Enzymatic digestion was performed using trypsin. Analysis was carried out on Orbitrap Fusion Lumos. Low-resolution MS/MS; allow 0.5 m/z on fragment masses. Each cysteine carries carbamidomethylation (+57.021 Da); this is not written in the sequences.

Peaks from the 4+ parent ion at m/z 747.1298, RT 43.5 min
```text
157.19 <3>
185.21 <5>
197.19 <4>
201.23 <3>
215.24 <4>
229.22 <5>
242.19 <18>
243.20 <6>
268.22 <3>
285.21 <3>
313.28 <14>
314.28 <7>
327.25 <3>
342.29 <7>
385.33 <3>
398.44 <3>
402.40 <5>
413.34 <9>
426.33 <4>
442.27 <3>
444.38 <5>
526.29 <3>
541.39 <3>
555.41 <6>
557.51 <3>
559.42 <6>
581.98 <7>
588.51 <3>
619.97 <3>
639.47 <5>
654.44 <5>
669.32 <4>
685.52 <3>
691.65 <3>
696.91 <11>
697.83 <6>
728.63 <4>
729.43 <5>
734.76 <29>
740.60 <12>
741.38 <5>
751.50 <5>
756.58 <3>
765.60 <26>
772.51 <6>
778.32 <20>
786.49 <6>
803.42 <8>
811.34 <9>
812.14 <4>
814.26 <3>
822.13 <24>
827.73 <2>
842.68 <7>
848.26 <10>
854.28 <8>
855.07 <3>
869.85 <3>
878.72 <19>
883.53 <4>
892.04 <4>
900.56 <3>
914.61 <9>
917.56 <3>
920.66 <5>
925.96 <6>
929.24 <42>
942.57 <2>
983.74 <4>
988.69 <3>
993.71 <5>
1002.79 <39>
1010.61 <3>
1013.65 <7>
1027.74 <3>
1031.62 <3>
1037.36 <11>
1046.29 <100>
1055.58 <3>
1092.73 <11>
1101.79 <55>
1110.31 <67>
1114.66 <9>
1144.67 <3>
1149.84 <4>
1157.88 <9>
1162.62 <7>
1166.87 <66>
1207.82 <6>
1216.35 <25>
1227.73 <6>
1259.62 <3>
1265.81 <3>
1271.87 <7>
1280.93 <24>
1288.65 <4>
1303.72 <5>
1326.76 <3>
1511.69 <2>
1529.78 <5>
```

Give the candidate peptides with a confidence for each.
1. AAVAIEVIQSFTLIHDDIMDEDDLRR 99%

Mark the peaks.
* 1046.29 = y17²⁺
* 1110.31 = y18²⁺
* 1166.87 = y19²⁺
* 929.24 = y15²⁺
* 1002.79 = y16²⁺
* 765.60 = y12²⁺
* 1216.35 = y20²⁺
* 1280.93 = y21²⁺
* 822.13 = y13²⁺
* 778.32 = y19³⁺
* 878.72 = y14²⁺
* 242.19 = b3
* 313.28 = b4
* 740.60 = y18³⁺
* 1037.36 = y17-H2O²⁺ or y17-NH3²⁺
* 696.91 = y11²⁺
* 811.34 = y20³⁺
* 1157.88 = y19-H2O²⁺ or y19-NH3²⁺
* 803.42 = y6
* 1162.62 = y9
* 555.41 = b6
* 559.42 = y4
* 654.44 = b7
* 444.38 = y3
* 1529.78 = y12
* 541.39 = y4-H2O
* 1259.62 = y10-H2O
* 1511.69 = y12-H2O